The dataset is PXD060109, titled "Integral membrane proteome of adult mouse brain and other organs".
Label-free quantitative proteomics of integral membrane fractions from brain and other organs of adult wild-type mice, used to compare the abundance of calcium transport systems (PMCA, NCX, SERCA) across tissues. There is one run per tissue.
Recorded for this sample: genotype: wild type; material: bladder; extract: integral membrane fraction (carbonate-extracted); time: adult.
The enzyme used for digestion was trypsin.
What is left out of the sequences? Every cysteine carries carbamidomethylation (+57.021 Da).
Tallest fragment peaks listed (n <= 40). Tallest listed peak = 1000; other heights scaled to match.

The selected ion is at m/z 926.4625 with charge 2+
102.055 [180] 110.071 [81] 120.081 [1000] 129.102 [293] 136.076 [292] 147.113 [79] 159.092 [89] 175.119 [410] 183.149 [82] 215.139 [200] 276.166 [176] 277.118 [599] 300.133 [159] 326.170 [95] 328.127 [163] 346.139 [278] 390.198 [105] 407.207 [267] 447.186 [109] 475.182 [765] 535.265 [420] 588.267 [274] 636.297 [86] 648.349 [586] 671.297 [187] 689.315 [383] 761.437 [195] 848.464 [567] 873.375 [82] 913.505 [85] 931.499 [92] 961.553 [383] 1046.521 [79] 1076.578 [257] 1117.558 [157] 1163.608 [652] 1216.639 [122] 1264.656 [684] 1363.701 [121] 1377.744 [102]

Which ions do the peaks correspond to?
102.055 (imm. E) | 120.081 (imm. F) | 175.119 (y1) | 215.139 (internal LT) | 276.166 (y2) | 277.118 (internal FE) | 328.127 (b3-18) | 346.139 (b3) | 407.207 (y3) | 447.186 (a4) | 475.182 (b4) | 535.265 (y4) | 588.267 (b5) | 648.349 (y5) | 671.297 (b6-18) | 689.315 (b6) | 761.437 (y6) | 848.464 (y7) | 961.553 (y8) | 1076.578 (y9) | 1163.608 (y10) | 1264.656 (y11) | 1377.744 (y12)

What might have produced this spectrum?
[-17.0265]-QSFELTSDLSILQMTR 0.99

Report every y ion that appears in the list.
y1, y2, y3, y4, y5, y6, y7, y8, y9, y10, y11 and y12.

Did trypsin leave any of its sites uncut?
Missed cleavages: none.

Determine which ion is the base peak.
The peak at m/z 120.081 is imm. F: the immonium ion of phenylalanine.